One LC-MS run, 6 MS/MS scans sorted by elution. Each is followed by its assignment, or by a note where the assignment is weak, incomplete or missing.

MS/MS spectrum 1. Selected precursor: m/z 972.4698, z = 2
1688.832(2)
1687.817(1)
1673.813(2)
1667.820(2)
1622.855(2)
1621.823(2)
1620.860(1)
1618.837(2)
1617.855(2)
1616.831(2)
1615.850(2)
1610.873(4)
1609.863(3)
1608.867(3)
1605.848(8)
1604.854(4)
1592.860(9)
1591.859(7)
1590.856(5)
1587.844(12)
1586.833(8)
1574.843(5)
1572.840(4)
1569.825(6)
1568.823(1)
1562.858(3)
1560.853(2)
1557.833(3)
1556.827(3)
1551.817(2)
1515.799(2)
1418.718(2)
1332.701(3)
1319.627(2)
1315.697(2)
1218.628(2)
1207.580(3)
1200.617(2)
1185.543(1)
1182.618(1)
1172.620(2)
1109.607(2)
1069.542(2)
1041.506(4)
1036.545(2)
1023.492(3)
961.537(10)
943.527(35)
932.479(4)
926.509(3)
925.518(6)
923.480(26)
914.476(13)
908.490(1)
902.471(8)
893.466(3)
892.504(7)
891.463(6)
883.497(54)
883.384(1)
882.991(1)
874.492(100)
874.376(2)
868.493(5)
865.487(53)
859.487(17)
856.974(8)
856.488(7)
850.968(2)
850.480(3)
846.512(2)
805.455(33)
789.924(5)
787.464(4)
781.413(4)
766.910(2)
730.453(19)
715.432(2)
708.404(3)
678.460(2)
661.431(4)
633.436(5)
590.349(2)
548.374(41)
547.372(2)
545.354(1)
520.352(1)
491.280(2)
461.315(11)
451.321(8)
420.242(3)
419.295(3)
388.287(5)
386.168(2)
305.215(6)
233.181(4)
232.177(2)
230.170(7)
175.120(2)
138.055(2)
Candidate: [TMTpro]-RSLS[Phospho]GS[Phospho]SPC[Carbamidomethyl]PK[TMTpro] (prob. 0.75) / [TMTpro]-RSLS[Phospho]GSS[Phospho]PC[Carbamidomethyl]PK[TMTpro] (prob. 0.15) / [TMTpro]-RSLSGS[Phospho]S[Phospho]PC[Carbamidomethyl]PK[TMTpro] (prob. 0.05)
Peaks accounted for (top candidate):
  305.215 whole tag
  451.321 y1
  461.315 b1
  520.352 a2
  548.374 y2
  633.436 a3
  661.431 b3
  708.404 y3
  730.453 b4-H3PO4
  805.455 y4
  923.480 precursor-H3PO4++
  1041.506 b7-H3PO4

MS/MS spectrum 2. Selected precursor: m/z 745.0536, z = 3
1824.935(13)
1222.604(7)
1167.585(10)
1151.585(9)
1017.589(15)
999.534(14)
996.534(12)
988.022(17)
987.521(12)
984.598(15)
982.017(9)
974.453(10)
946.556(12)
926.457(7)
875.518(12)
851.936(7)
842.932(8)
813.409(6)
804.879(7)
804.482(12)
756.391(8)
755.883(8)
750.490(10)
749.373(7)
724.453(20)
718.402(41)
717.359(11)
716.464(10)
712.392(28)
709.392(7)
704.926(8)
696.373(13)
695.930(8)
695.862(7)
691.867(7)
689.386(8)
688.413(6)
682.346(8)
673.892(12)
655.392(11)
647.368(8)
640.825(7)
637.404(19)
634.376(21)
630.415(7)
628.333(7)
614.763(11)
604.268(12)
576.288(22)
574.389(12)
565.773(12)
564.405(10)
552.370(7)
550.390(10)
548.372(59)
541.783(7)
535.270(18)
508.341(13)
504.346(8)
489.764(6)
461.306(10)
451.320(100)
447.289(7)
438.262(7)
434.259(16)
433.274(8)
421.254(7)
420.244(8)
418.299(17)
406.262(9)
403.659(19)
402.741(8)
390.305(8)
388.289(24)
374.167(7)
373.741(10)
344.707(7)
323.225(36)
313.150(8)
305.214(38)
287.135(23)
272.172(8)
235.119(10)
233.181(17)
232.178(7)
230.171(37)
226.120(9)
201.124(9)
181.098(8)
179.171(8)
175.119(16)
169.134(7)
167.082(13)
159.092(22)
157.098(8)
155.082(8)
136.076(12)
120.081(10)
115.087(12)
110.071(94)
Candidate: [TMTpro]-ESGGSGFRS[Phospho]PHLWK[TMTpro] (prob. 0.98)
Monoisotopic mass: 2232.1338 Da
Explained intensity: 30%
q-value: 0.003
Peaks accounted for:
  110.071 immonium H
  120.081 immonium F
  159.092 immonium W
  305.214 whole tag
  406.262 a1
  434.259 b1
  451.320 y1
  541.783 b8++
  576.288 b9-H3PO4++
  637.404 y2
  712.392 precursor-H3PO4+++
  750.490 y3
  756.391 y9++
  842.932 b13-H3PO4++
  926.457 b7
  984.598 y5
  1151.585 y6

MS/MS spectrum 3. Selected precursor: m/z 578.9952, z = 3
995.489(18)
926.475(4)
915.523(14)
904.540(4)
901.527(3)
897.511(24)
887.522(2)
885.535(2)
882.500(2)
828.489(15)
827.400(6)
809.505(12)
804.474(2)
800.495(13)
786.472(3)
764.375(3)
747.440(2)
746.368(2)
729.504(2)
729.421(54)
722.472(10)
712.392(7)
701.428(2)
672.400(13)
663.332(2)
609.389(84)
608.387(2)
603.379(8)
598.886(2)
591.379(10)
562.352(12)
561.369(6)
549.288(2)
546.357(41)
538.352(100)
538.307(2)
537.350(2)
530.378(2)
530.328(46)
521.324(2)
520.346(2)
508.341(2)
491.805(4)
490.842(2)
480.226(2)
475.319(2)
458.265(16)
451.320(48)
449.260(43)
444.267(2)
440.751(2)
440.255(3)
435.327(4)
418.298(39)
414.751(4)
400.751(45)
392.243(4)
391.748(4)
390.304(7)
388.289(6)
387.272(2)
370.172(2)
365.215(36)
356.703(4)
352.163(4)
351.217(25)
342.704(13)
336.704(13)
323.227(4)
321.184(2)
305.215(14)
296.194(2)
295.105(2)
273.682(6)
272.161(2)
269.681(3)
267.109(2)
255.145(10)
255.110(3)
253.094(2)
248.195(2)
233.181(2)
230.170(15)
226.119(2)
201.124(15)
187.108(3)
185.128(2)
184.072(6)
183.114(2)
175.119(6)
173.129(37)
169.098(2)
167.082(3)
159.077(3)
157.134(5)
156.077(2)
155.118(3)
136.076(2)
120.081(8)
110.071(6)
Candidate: [TMTpro]-LQGS[Phospho]GVSLASK[TMTpro] (prob. 0.99)
Monoisotopic mass: 1733.9574 Da
Explained intensity: 54%
Peaks accounted for:
  157.134 internal LA-CO
  159.077 internal AS
  169.098 internal VS-H2O
  173.129 internal SL-CO
  183.114 internal SL-H2O
  185.128 internal LA
  187.108 internal VS
  201.124 internal SL
  269.681 y2++
  272.161 internal SLA
  296.194 y3-H2O++
  305.215 whole tag
  390.304 a1
  418.298 b1
  451.320 y1
  520.346 y2-H2O
  521.324 y2-NH3
  538.352 y2
  546.357 b2
  591.379 y3-H2O
  603.379 b3
  609.389 y3
  672.400 b4-H3PO4
  722.472 y4
  729.421 b5-H3PO4
  809.505 y5
  827.400 b5
  828.489 b6-H3PO4
  915.523 b7-H3PO4
  926.475 b6
  995.489 b7-H2O

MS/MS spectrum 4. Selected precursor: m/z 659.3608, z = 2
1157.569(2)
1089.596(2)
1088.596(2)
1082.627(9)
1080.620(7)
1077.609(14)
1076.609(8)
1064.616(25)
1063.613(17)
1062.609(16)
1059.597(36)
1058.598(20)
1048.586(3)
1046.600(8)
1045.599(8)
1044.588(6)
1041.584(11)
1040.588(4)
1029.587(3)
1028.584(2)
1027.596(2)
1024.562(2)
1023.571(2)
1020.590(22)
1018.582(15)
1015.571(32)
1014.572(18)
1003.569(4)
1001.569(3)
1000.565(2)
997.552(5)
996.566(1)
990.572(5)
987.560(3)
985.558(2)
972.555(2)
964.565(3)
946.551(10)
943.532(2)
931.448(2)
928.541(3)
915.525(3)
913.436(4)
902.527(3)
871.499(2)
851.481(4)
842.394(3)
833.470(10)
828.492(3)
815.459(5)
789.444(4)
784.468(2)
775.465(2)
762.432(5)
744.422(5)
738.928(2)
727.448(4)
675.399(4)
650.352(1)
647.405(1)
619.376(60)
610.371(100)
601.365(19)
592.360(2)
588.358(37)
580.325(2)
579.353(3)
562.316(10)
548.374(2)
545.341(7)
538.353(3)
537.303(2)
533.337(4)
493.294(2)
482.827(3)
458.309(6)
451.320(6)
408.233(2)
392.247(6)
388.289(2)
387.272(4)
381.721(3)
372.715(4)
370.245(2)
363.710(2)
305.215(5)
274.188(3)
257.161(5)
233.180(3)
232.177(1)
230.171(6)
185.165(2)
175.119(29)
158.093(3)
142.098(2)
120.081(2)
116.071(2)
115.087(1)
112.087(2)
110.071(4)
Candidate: [TMTpro]-STS[Phospho]LSALVR (prob. 0.95)
Monoisotopic mass: 1316.7026 Da
Explained intensity: 30%
Peaks accounted for:
  112.087 immonium R-NH3
  158.093 y1-NH3
  175.119 y1
  257.161 y2-NH3
  274.188 y2
  305.215 whole tag
  370.245 y3-NH3
  387.272 y3
  392.247 b1
  458.309 y4
  493.294 b2
  545.341 y5
  562.316 b3-H3PO4
  610.371 precursor-H3PO4++
  650.352 precursor-H2O++
  675.399 b4-H3PO4
  727.448 y7-H3PO4
  762.432 b5-H3PO4
  828.492 y8-H3PO4
  833.470 b6-H3PO4
  842.394 b5-H2O
  913.436 b6-H2O
  931.448 b6
  946.551 b7-H3PO4

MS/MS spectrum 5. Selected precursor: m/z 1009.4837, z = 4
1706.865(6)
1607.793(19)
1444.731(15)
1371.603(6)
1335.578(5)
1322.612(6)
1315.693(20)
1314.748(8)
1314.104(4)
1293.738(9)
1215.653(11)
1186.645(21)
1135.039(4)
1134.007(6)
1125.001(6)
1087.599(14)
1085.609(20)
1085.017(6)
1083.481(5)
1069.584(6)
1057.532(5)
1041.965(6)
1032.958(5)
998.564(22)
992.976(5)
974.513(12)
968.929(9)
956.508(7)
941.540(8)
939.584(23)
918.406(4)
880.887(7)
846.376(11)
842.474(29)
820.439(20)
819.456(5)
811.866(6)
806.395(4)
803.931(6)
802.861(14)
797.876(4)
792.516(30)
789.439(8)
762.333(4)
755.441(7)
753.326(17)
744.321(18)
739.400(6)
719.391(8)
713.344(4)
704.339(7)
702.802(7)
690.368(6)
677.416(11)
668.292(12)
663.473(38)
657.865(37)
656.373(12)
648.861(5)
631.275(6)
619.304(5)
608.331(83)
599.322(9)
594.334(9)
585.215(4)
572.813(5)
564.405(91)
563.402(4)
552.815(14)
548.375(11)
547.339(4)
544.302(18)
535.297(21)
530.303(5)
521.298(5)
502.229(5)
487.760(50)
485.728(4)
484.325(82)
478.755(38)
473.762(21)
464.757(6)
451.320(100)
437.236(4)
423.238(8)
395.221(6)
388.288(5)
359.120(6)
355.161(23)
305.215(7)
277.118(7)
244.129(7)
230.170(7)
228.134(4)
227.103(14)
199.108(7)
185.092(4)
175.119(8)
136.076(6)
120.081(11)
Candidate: [TMTpro]-RC[Carbamidomethyl]S[Phospho]VTSMESTVSSGTQTTVQDDPEQFEVIK[TMTpro] (prob. 0.65) / [TMTpro]-RC[Carbamidomethyl]SVTS[Phospho]MESTVSSGTQTTVQDDPEQFEVIK[TMTpro] (prob. 0.20) / [TMTpro]-RC[Carbamidomethyl]SVT[Phospho]SMESTVSSGTQTTVQDDPEQFEVIK[TMTpro] (prob. 0.05)
Peaks accounted for (top candidate):
  120.081 immonium F
  305.215 whole tag
  355.161 internal PEQ
  359.120 internal QDD
  395.221 b4-H3PO4++
  451.320 y1
  485.728 b5-H2O++
  502.229 internal PEQF
  564.405 y2
  619.304 b8-H3PO4++
  631.275 internal PEQFE
  663.473 y3
  668.292 b8++
  690.368 b3-H3PO4
  702.802 b9-H2O++
  713.344 b10-H3PO4++
  753.326 b10-H2O++
  762.333 b10++
  789.439 b4-H3PO4
  792.516 y4
  802.861 b11-H2O++
  806.395 b12-H3PO4++
  811.866 b11++
  846.376 b12-H2O++
  918.406 b14-H2O++
  939.584 y5
  968.929 b15-H2O++
  992.976 b16-H3PO4++
  1032.958 b16-H2O++
  1041.965 b16++
  1083.481 b17-H2O++
  1134.007 b18-H2O++
  1293.738 y8
  1322.612 b22-H3PO4++
  1335.578 b8
  1371.603 b22++

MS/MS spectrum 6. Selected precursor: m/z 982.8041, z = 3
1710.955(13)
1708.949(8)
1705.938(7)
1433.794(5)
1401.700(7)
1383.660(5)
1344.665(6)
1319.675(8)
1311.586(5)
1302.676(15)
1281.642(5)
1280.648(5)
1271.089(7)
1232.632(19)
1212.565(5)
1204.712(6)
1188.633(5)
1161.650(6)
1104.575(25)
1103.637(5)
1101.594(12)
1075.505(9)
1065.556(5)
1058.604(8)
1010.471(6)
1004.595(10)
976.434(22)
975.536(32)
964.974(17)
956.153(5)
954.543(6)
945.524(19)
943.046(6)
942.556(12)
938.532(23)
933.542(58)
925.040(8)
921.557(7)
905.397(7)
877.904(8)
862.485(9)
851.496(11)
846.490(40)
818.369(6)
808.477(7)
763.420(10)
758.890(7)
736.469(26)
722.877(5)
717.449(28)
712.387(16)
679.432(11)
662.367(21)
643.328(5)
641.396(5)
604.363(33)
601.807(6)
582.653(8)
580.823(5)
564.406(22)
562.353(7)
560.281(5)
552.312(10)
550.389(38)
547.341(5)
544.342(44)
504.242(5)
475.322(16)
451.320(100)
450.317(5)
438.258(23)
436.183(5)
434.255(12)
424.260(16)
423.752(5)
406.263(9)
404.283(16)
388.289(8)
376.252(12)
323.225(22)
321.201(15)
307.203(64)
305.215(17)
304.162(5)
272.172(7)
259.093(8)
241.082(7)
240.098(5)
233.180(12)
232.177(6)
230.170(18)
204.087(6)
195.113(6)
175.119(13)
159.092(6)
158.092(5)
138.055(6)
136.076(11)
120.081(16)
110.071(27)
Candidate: [TMTpro]-VAELEEEQSQGSS[Phospho]SYSDWVK[TMTpro] (prob. 0.45) / [TMTpro]-VAELEEEQSQGS[Phospho]SSYSDWVK[TMTpro] (prob. 0.40) / [TMTpro]-VAELEEEQSQGSSS[Phospho]YSDWVK[TMTpro] (prob. 0.10)
Peaks accounted for (top candidate):
  136.076 immonium Y
  159.092 immonium W
  305.215 whole tag
  404.283 b1
  451.320 y1
  475.322 b2
  550.389 y2
  604.363 b3
  717.449 b4
  736.469 y3
  846.490 b5
  851.496 y4
  938.532 y5
  975.536 b6
  1101.594 y6
  1104.575 b7
  1188.633 y7
  1232.632 b8
  1319.675 b9
  1344.665 y9-H3PO4
  1401.700 y10-H3PO4

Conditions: The specimen is from Homo sapiens. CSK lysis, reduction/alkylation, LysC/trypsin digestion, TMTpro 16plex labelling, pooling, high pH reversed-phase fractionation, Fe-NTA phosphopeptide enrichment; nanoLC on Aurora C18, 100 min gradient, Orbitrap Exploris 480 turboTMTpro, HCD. Proteolytic enzyme: trypsin. Note that the data were acquired on Orbitrap Exploris 480 with HCD fragmentation.